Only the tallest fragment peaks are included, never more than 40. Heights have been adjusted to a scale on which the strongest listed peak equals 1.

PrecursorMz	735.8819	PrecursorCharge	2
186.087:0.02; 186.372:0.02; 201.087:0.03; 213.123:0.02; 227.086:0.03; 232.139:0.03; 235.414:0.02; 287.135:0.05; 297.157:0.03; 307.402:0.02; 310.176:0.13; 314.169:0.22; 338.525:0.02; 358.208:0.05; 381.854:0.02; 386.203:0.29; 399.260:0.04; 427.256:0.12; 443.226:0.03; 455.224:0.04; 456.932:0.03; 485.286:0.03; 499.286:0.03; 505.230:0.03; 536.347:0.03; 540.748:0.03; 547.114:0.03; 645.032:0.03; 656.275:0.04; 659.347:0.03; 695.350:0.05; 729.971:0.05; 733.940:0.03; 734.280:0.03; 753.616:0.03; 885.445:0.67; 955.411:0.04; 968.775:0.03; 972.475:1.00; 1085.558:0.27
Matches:
- VTNAISPESSPGVGR | 0.90
Formula: C61H103N19O23; Calculated monoisotopic mass: 1469.7474 Da; Precursor error: +1.2 ppm; Explained intensity: 68%; Bonds covered: 6 of 14; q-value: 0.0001; Measured neutral mass: 1469.749 Da
Annotation: 972.48 y10; 885.45 y9; 386.20 b4; 1085.56 y11; 358.21 a4; 287.14 TNA internal; 232.14 y2; 297.16 b3-H2O; 499.29 b5; 485.29 y5; 443.23 y9++; 659.35 y7; 186.09 NA internal

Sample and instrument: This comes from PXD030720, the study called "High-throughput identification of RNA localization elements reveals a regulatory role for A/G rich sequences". The sample analysed here came from Mus musculus. The sample: material: RNA pull-down eluate from differentiated neuronal cell lysate; extract: desthiobiotinylated RNA affinity purification. Proteolysis was carried out with trypsin. The instrument used was Q Exactive HF. Peaks come from MaxQuant's processed lists, in which most multiply charged fragments are given as 1+.